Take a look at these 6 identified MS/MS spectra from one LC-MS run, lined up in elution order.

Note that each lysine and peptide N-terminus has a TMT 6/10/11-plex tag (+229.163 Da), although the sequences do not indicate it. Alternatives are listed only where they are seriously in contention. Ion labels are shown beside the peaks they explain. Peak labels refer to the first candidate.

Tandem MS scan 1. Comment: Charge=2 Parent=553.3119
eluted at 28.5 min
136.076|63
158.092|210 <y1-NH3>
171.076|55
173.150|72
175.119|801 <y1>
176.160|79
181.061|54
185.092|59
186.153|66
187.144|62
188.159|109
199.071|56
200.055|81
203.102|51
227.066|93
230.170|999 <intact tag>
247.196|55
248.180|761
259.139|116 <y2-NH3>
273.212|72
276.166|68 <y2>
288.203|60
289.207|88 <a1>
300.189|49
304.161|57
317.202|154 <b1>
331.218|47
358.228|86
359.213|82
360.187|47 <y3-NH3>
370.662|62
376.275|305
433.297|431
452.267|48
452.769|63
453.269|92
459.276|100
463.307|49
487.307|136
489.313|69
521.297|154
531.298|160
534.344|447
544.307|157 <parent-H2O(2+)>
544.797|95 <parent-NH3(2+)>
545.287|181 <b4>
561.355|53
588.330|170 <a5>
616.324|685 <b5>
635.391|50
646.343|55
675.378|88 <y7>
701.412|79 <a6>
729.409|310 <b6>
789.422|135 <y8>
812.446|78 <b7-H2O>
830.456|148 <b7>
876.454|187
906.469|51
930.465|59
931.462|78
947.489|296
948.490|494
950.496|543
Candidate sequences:
#1 SNGGALTTR (0.99)
Modified residues: only the fixed ones | Error: +0.2 ppm | Share of listed intensity explained: 43% | Bonds covered: 7 of 8 | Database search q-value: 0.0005 | Order not fixed by the main ion series: none

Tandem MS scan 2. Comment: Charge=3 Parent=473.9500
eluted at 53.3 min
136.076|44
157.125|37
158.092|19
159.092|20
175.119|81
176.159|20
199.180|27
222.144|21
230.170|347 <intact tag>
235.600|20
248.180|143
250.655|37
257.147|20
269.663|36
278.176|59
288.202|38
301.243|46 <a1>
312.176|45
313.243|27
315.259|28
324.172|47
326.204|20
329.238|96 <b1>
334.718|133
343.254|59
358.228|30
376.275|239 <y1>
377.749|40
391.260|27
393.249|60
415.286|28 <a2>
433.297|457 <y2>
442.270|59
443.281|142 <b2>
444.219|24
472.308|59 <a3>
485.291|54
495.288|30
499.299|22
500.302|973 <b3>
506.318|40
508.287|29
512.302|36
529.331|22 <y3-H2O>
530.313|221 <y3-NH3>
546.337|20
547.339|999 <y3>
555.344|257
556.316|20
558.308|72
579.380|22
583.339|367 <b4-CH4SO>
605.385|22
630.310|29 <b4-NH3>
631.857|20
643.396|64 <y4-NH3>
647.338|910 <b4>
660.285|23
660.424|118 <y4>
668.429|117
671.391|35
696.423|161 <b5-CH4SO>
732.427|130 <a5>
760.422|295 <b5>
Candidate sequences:
#1 VNGM[Oxidation]LLNGK (0.99)
Modified residues: oxidation on M4 | Error: -2.8 ppm | Share of listed intensity explained: 74% | Bonds covered: 8 of 8 | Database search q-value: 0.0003 | Order not fixed by the main ion series: none

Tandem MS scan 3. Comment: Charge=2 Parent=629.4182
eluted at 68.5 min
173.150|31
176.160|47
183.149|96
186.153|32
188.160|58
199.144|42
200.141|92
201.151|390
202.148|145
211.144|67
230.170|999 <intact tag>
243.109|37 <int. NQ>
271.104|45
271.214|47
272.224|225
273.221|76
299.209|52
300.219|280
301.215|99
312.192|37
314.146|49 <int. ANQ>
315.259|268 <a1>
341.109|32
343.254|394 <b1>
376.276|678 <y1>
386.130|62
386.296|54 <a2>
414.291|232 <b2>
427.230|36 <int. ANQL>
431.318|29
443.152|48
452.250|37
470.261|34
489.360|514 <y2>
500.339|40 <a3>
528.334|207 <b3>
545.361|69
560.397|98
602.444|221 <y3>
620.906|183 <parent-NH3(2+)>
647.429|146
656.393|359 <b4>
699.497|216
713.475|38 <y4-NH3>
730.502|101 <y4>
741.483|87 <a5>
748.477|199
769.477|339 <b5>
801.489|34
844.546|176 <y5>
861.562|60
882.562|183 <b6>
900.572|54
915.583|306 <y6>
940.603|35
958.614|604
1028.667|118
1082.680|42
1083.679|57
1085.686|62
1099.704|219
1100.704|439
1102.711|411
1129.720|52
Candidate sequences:
#1 LANQLLK (0.99)
Modified residues: only the fixed ones | Error: -0.3 ppm | Share of listed intensity explained: 52% | Bonds covered: 6 of 6 | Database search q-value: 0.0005 | Order not fixed by the main ion series: none

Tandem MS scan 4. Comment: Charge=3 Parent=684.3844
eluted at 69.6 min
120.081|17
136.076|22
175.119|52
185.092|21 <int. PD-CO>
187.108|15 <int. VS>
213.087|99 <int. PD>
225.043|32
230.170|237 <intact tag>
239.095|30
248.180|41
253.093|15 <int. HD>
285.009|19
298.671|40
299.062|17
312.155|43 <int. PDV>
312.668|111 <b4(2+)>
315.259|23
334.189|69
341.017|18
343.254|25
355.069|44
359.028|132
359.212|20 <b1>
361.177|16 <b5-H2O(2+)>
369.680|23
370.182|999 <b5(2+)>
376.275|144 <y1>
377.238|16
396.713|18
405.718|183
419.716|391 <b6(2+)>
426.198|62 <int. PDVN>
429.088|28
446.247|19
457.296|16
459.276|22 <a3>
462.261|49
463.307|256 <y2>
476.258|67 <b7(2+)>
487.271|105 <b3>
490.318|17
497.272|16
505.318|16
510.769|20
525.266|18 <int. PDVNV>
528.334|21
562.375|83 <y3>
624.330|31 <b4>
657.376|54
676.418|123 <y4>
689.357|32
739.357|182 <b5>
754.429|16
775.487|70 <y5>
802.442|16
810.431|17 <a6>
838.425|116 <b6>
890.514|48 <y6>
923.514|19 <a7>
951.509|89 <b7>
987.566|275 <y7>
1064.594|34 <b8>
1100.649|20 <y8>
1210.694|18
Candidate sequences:
#1 EGAHDVIIPDVNVSK (0.90)
Modified residues: only the fixed ones | Error: -7.3 ppm | Share of listed intensity explained: 76% | Bonds covered: 13 of 14 | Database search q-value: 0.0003 | Order not fixed by the main ion series: G2-A3

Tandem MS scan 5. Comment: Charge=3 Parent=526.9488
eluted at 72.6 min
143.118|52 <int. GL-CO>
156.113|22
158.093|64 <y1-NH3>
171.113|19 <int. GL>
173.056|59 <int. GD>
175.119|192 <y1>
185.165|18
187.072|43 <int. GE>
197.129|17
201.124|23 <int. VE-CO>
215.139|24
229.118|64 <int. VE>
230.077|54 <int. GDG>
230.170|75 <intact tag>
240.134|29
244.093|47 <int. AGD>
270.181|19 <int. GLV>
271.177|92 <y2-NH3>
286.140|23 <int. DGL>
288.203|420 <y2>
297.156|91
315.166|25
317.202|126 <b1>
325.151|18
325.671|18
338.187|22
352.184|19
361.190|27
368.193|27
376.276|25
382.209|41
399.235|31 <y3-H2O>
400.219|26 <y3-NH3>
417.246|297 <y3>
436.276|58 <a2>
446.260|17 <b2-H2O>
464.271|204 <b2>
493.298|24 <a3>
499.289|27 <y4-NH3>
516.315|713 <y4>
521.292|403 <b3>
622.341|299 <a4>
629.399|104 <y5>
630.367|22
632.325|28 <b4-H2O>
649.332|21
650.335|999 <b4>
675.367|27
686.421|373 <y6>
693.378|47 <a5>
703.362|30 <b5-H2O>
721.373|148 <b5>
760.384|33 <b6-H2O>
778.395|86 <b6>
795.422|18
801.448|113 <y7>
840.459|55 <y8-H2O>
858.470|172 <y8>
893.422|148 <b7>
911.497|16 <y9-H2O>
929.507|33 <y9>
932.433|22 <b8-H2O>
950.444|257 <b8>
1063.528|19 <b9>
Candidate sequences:
#1 SFGEAGDGLVELR (0.99)
Modified residues: only the fixed ones | Error: -0.4 ppm | Share of listed intensity explained: 92% | Bonds covered: 12 of 12 | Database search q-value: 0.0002 | Order not fixed by the main ion series: none

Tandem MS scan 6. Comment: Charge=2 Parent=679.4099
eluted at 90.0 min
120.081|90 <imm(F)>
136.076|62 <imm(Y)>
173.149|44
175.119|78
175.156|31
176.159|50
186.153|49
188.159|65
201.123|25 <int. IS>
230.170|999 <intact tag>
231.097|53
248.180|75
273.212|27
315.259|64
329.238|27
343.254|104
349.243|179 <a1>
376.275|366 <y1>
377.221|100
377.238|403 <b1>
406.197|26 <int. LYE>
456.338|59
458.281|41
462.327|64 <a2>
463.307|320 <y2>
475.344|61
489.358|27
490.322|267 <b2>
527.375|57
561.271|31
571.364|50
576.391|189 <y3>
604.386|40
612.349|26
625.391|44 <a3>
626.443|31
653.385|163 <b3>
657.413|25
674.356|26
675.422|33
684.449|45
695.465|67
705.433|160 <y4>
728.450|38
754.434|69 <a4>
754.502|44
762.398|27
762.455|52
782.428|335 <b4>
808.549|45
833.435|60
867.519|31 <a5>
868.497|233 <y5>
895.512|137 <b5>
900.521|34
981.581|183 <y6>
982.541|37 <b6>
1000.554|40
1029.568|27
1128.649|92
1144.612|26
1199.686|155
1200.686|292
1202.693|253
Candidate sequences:
#1 FLYEISK (0.99)
Modified residues: only the fixed ones | Error: -0.5 ppm | Share of listed intensity explained: 63% | Bonds covered: 6 of 6 | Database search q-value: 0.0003 | Order not fixed by the main ion series: none

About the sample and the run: Sample species: Drosophila melanogaster. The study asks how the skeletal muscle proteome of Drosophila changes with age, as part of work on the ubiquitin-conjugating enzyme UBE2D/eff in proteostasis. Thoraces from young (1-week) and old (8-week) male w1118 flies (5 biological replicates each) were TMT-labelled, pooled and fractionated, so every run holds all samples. Sample details: run type: fraction series; strain: w1118; material: thorax (skeletal muscle), male; mixed conditions: age 1 week and 8 weeks; fraction: 10. Proteins were proteolysed with trypsin. Which instrument and fragmentation? Orbitrap Fusion and HCD.